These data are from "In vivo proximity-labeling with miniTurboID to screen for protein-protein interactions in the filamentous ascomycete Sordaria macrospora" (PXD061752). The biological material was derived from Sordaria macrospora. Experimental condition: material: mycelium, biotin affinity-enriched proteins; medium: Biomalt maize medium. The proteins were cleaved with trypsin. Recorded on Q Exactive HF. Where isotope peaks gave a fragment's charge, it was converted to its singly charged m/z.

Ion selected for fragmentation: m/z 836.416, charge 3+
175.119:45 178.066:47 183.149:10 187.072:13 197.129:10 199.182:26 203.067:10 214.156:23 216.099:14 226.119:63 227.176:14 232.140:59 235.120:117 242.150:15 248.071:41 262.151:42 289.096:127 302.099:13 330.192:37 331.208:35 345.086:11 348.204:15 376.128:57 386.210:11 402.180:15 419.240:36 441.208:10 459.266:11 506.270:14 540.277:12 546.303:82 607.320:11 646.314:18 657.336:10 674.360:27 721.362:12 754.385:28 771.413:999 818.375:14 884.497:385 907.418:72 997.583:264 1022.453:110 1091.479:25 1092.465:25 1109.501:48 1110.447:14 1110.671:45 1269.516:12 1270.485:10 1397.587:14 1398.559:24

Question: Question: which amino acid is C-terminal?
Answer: Arginine, symbol R.

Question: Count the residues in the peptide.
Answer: 23 residues in total.

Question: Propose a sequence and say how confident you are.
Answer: HPLASTNDADSC[+57.0215]QLIIPQSQVGR, almost certain, 99%

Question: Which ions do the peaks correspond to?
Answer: y1 = 175.119, y2 = 232.140, y3 = 331.208, y4 = 459.266, y5 = 546.303, y6 = 674.360, y7 = 771.413, y7^2 = 386.210, y8 = 884.497, y9 = 997.583, y10 = 1110.671, b2 = 235.120, b3 = 348.204, b4 = 419.240, b5 = 506.270, b6 = 607.320, b7 = 721.362, b9 = 907.418, b10 = 1022.453, b11 = 1109.501, b12 = 1269.516, b13 = 1397.587, y6-NH3 = 657.336, y7-NH3 = 754.385, b3-H2O = 330.192, b8-H2O = 818.375, b11-H2O = 1091.479, b11-NH3 = 1092.465, int. DA = 187.072, int. LI-CO = 199.182, int. DS = 203.067, int. QL-CO = 214.156, int. TN = 216.099, int. PQ = 226.119, int. LI = 227.176, int. QL = 242.150, int. SC[+57.0215] = 248.071, int. C[+57.0215]Q = 289.096, int. DAD = 302.099, int. SC[+57.0215]Q = 376.128, int. C[+57.0215]QL = 402.180, int. PQSQ = 441.208, int. PQSQV = 540.277

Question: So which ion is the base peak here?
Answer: m/z 771.413 is assigned as y7, that is, the last 7 residues (PQSQVGR), charge 1+.

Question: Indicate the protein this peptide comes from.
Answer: Rab GDP dissociation inhibitor (SMACR_01701, A0A8S9A132), residues 326 to 348.

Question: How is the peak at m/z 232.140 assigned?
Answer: m/z 232.140 is labelled y2, which refers to the last 2 residues (GR), charge 1+.